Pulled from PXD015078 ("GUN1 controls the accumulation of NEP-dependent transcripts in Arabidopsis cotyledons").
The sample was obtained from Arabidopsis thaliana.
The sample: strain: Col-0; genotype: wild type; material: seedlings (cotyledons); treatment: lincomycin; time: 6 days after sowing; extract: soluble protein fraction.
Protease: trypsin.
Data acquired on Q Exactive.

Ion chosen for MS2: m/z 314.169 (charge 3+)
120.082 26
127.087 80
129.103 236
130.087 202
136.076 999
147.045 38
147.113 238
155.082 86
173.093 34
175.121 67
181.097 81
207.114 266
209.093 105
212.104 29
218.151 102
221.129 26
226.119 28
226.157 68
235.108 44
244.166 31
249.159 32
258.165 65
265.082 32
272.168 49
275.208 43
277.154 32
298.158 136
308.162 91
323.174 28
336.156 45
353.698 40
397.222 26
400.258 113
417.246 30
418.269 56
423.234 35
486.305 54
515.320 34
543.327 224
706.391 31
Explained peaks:
147.113	y(1)
275.208	y(2)
486.305	y(4)
543.327	y(5)
272.168	y(5)^2
706.391	y(6)
353.698	y(6)^2
235.108	b(2)
129.103	y(1)-H2O
130.087	y(1)-NH3
207.114	a(2)
308.162	parent-H2O^3
127.087	internal GP-CO
155.082	internal GP
212.104	internal PN
397.222	internal GPNK
136.076	imm(Y)
What it could be:
1. YAYGPNKK (confident, 99%)
PTMs: none
Theoretical neutral mass: 939.4814 Da
Bonds covered: 5 of 7
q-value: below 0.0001
Species: Arabidopsis thaliana
Precursor neutral mass: 939.485 Da
Order not fixed by the main ion series: Y1-A2, P5-N6